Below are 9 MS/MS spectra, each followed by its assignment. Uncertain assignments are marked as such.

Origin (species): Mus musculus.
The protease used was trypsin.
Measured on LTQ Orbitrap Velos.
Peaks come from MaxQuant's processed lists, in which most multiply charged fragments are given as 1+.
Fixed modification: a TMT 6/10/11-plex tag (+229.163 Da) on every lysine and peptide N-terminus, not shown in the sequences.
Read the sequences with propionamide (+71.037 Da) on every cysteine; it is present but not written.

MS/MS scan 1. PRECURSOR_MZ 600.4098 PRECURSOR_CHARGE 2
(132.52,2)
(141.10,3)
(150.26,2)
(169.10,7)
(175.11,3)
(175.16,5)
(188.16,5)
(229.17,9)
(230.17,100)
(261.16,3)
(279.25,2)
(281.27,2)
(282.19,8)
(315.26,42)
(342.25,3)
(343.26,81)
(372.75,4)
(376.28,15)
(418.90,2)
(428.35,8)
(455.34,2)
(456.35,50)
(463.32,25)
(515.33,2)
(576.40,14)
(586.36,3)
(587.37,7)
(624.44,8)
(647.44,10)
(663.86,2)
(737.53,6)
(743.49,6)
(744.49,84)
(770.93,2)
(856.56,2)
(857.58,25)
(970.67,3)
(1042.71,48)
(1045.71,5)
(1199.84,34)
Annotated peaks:
y1 +K	376.28
y2 +S	463.32
y3 +L	576.40
y4 +A	647.44
y5 +P	744.49
y5++	372.75
y6 +L	857.58
b1 +I	343.26
b2 +L	456.35
b4 +PA	624.44
b5 +L	737.53
a1	315.26
a2	428.35
parent	1199.84
internal PA-CO	141.10
internal PA	169.10
internal LPA	282.19
cleaved tag	230.17
Best candidate: ILPALSK [very strong]
Elemental formula: C51[13C]8H104N10[15N]2O13; Bond coverage: 6 of 6; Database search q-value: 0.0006

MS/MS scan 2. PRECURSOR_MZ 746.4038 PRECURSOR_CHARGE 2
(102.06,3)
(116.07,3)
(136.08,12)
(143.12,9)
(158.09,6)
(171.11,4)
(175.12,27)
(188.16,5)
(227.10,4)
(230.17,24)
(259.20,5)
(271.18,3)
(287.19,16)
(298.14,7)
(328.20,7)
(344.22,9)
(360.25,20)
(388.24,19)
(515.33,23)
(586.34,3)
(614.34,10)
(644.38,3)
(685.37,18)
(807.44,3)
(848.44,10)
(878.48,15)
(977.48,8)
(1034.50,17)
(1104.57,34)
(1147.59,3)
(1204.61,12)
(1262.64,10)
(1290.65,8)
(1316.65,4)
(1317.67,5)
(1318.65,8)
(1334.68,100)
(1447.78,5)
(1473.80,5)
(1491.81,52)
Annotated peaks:
y1 +R	175.12
y5	515.33
y6 +E	644.38
y7 +Y	807.44
y8 +A	878.48
y10 +PE	1104.57
b1 +G	287.19
b2 +T	388.24
b4 +PE	614.34
b5 +A	685.37
b6 +Y	848.44
b7 +E	977.48
b8 +G	1034.50
b9 +L	1147.59
b10 +G	1204.61
y1-NH3	158.09
y2-NH3	271.18
y3-NH3	328.20
a1	259.20
a2	360.25
a4	586.34
parent	1491.81
internal GL-CO	143.12
internal GL	171.11
internal PE	227.10
internal PEA	298.14
imm. E	102.06
imm. Y	136.08
cleaved tag	230.17
Best candidate: GTPEAYEGLGIR [very strong]
Elemental formula: C63[13C]4H107N16[15N]O21; Bond coverage: 10 of 11; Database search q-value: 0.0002; Source protein: Dual specificity protein phosphatase 26 (Dusp26, Q9D700); Residues: 101-112

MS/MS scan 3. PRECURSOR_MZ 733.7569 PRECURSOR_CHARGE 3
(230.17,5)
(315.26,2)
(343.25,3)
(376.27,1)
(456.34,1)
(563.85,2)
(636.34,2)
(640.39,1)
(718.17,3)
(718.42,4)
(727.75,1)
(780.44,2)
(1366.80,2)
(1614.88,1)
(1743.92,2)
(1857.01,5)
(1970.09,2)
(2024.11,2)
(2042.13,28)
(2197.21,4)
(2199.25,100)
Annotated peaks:
y1 +K	376.27
y5++	563.85
y9	1614.88
y10 +E	1743.92
y11 +L	1857.01
b1 +I	343.25
b2 +L	456.34
b9++	780.44
a1	315.26
parent-H2O+++	727.75
parent	2199.25
cleaved tag	230.17
Best candidate: ILEEVMEKETYK [strong]
Elemental formula: C91[13C]12H170N17[15N]3O29S; Bond coverage: 6 of 11; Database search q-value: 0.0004; Source protein: Endoplasmic reticulum junction formation protein lunapark (Lnpk, Q7TQ95); Residues: 119-130

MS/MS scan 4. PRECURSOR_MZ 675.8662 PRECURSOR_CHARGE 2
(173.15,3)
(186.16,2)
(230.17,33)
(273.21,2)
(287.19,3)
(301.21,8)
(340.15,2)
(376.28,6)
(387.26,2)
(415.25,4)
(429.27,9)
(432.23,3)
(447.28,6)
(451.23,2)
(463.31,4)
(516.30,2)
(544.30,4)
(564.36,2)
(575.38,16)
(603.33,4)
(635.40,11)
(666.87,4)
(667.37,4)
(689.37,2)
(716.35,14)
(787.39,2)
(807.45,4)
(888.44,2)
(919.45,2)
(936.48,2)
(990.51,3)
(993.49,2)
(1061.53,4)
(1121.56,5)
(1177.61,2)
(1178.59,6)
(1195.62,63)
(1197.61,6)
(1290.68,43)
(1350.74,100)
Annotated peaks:
y1 +K	376.28
y2 +S	463.31
y3 +T	564.36
y4 +A	635.40
y6 +GD	807.45
y7 +E	936.48
b1 +G	287.19
b2 +Q	415.25
b3 +E	544.30
b5 +GD	716.35
b6 +A	787.39
b7 +T	888.44
y7-NH3	919.45
a2	387.26
a3	516.30
parent-H2O++	666.87
parent	1350.74
cleaved tag	230.17
Best candidate: GQEGDATSK [very strong]
Elemental formula: C50[13C]8H97N13[15N]2O21; Bond coverage: 7 of 8; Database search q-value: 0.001; Source protein: Periaxin (Prx, O55103); Residues: 1322-1330

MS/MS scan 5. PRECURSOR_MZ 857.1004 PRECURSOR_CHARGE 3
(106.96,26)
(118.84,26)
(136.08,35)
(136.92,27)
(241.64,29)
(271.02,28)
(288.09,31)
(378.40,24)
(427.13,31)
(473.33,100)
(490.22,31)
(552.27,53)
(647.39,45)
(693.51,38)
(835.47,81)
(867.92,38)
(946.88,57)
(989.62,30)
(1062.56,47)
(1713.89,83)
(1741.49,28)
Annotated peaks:
y2 +PK	473.33
y5 +TSC	835.47
imm. Y	136.08
Best candidate: ETEGEEQAQYLQVTSCPK [weak]

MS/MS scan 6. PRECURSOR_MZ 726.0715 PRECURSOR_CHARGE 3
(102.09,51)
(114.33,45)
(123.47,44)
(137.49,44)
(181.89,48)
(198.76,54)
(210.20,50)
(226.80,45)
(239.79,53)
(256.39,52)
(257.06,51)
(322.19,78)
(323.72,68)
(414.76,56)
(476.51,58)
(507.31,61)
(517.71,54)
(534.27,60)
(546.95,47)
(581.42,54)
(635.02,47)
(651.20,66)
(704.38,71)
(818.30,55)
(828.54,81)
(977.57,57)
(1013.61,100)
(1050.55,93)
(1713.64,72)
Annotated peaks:
y2 +FR	322.19
y4 +PD	534.27
y6 +GI	704.38
b8	1013.61
Best candidate: VICLVGAGISTSAGIPDFR [weak]

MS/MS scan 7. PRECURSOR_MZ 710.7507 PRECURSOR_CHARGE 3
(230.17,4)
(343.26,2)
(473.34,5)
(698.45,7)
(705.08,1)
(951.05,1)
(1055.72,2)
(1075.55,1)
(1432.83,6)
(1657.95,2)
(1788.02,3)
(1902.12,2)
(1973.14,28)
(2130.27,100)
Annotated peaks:
y2 +PK	473.34
y4 +PQ	698.45
y5 +K	1055.72
y11	1788.02
b1 +L	343.26
b8	1432.83
b10 +PQ	1657.95
parent-NH3+++	705.08
parent	2130.27
cleaved tag	230.17
Best candidate: LGCCVVEKPQPK [strong]
Elemental formula: C86[13C]12H167N20[15N]3O24S2; Bond coverage: 4 of 11; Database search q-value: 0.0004; Source protein: CDC42 small effector protein 1 (Cdc42se1, Q8BHL7); Residues: 8-19

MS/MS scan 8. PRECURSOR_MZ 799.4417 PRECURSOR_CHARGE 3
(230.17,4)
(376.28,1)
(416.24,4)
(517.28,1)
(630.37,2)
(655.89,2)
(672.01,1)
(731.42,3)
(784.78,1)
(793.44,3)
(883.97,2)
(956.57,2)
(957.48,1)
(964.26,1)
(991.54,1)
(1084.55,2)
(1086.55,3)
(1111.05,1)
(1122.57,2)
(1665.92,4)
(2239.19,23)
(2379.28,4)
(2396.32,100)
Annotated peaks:
y1 +K	376.28
y6++	655.89
y9 +PEE	1665.92
y10++ +T	883.97
b2 +AD	416.24
b3 +T	517.28
b4 +L	630.37
b5 +T	731.42
b8 +PEE	1086.55
parent-H2O+++	793.44
parent	2396.32
cleaved tag	230.17
Best candidate: ADTLTPEECQQFKK [strong]
Elemental formula: C97[13C]12H177N22[15N]3O32S; Bond coverage: 6 of 13; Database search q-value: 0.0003; Source protein: Septin-7 (Septin7, O55131); Residues: 195-208

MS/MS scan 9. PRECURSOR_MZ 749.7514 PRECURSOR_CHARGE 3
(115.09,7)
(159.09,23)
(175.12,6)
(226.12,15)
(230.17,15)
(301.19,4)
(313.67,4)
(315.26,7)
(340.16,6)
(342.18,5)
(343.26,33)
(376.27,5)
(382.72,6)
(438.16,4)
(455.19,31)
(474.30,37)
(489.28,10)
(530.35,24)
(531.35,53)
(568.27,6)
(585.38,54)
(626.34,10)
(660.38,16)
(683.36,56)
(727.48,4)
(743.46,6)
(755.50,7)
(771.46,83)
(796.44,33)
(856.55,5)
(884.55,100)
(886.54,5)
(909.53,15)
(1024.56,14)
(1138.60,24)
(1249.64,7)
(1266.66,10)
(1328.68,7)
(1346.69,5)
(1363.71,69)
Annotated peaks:
y1 +R	175.12
y4 +SNI	489.28
y5 +H	626.34
y5++	313.67
y6 +G	683.36
y6++	342.18
y7 +L	796.44
y8 +L	909.53
y9 +D	1024.56
y10 +N	1138.60
y11 +Q	1266.66
y12 +P	1363.71
b1 +L	343.26
b3 +IE	585.38
b4 +W	771.46
b5 +L	884.55
y12-NH3	1346.69
a1	315.26
a4	743.46
a5	856.55
internal PQ	226.12
internal PQN	340.16
internal PQND	455.19
internal PQNDL	568.27
imm. W	159.09
cleaved tag	230.17
Best candidate: LIEWLPQNDLLGHSNIR [very strong]
Elemental formula: C99[13C]4H164N27[15N]O28; Bond coverage: 13 of 16; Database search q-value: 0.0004; Source protein: 2-hydroxyacylsphingosine 1-beta-galactosyltransferase (Ugt8, Q64676); Residues: 337-353